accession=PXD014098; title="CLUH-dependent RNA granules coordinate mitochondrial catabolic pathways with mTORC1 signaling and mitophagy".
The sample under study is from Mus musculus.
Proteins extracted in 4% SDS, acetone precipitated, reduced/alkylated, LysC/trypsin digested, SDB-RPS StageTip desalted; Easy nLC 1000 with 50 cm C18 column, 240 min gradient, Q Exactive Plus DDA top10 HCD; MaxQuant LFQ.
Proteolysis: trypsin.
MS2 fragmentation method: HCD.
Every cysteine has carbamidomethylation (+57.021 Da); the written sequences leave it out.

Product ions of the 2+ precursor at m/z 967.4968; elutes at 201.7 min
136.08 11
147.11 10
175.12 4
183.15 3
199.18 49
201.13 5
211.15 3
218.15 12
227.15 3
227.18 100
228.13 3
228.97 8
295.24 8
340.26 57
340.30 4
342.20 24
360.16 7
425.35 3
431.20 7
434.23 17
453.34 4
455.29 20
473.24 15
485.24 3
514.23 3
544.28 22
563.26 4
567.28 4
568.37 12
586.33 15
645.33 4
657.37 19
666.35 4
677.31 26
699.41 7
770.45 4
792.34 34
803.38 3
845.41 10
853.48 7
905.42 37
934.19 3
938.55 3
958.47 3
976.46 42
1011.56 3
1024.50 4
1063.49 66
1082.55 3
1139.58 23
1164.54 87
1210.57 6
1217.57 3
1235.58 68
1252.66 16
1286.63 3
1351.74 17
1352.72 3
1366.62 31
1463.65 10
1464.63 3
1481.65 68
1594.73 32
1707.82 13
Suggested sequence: ILLLDMATSALDNESEAK (99%)
Modified residues: none
Formula: C82H140N20O31S
Error: +3.9 ppm
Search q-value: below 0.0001
Protein match: Bile salt export pump (Abcb11, Q9QY30)
Location: 579-596
Species: Mus musculus
Precursor neutral mass: 1932.979 Da
Order not fixed by the main ion series: S15-E16
What each peak is: 147.11 (y1) | 218.15 (y2) | 434.23 (y4) | 563.26 (y5) | 677.31 (y6) | 792.34 (y7) | 905.42 (y8) | 976.46 (y9) | 1063.49 (y10) | 1164.54 (y11) | 1235.58 (y12) | 1366.62 (y13) | 1481.65 (y14) | 1594.73 (y15) | 1707.82 (y16) | 227.18 (b2) | 340.26 (b3) | 453.34 (b4) | 568.37 (b5) | 699.41 (b6) | 770.45 (b7) | 201.13 (y2-NH3) | 1217.57 (y12-H2O) | 1463.65 (y14-H2O) | 1464.63 (y14-NH3) | 845.41 (y16-H2O(2+)) | 1011.56 (b10-H2O) | 199.18 (a2) | 425.35 (a4) | 342.20 (internal LLD) | 360.16 (internal LDM) | 431.20 (internal LDMA) | 455.29 (internal LLLD) | 473.24 (internal LLDM)
Probably co-isolated: LNAGEVVIGDGGFVFALEK (2+), giving 228.13 (b2) | 485.24 (b5) | 853.48 (b9) | 1082.55 (b12) | 1139.58 (y11) | 1252.66 (y12)